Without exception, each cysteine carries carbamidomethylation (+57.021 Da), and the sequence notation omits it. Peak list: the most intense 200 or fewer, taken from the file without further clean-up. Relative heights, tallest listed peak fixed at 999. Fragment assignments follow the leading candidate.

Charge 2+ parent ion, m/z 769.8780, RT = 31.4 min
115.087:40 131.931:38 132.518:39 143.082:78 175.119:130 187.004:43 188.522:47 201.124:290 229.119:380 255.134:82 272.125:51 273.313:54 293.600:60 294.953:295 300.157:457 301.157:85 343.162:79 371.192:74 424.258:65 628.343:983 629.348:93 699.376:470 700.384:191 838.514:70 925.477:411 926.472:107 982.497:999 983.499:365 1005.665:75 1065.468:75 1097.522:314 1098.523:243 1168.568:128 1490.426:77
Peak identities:
- 982.497: y9
- 628.343: y5
- 699.376: y6
- 300.157: b3
- 925.477: y8
- 229.119: b2
- 983.499: y9 iso1
- 1097.522: y10
- 201.124: a2
- 1098.523: y10 iso1
- 700.384: y6 iso1
- 175.119: y1
- 1168.568: y11
- 629.348: y5 iso1
- 301.157: b3 iso1
- 343.162: internal EAAA
- 143.082: internal AA
- 371.192: b4
- 272.125: internal EAA
- 115.087: internal AA-CO
Top candidate: VEAAADGPEAPLQDR 99%
PTMs: none; Elemental formula: C64H103N19O25; Calculated mass: 1537.7372 Da; Mass error: +2.7 ppm; From protein: Archaemetzincin-1 (AMZ1, Q400G9); Protein's organism: Homo sapiens; Order taken from the database: V1-E2, P8-E9, P11-D14

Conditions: The specimen is from Homo sapiens. Acquired with HCD fragmentation.